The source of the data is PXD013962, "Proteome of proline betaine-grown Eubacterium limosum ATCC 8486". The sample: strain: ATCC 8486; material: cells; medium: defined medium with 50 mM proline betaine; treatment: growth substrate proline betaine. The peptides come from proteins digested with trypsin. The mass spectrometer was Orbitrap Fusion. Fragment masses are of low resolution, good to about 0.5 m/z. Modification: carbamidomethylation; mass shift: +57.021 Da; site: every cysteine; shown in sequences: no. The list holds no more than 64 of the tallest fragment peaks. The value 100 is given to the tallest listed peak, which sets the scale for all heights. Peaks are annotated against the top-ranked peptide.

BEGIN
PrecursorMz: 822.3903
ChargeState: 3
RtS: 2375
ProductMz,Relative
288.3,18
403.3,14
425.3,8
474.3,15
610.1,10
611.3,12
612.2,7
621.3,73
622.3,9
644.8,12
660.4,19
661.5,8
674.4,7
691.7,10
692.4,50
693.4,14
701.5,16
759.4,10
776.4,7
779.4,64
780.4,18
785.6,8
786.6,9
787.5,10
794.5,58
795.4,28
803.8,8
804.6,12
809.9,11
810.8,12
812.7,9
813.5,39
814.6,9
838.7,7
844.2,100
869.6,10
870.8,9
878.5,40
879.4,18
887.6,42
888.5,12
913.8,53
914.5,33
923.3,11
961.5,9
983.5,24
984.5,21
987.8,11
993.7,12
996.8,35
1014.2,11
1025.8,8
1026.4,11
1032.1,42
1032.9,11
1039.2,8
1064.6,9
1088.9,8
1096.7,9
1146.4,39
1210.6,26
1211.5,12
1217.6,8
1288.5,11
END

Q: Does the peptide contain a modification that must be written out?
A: No, none.

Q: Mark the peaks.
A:
mz,ion
288.3,y2
403.3,y3
474.3,y4
621.3,y5
622.3,y5 isotope
644.8,b13^2
660.4,y13^2
674.4,y6-H2O
692.4,y6
693.4,y6 isotope
701.5,b14^2
779.4,y7
780.4,y7 isotope
785.6,b16-H2O^2
794.5,b16^2
844.2,b17^2
878.5,y8
879.4,y8 isotope
887.6,b18^2
923.3,b19^2
961.5,b9
996.8,b20^2
1032.1,b21^2
1064.6,y10
1146.4,b23^2 or b11
1217.6,b12
1288.5,b13

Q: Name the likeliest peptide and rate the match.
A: LDISCDGAEGQAALDAVSAFADIR - 0.99

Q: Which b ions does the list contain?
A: b9, b12, b13, b14, b16, b17, b18, b19, b20 and b21.

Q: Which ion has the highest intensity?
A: At m/z 844.2 the ion is b17^2, which denotes the first 17 residues (LDISCDGAEGQAALDAV), charge 2+.

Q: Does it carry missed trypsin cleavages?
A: Missed sites: 0.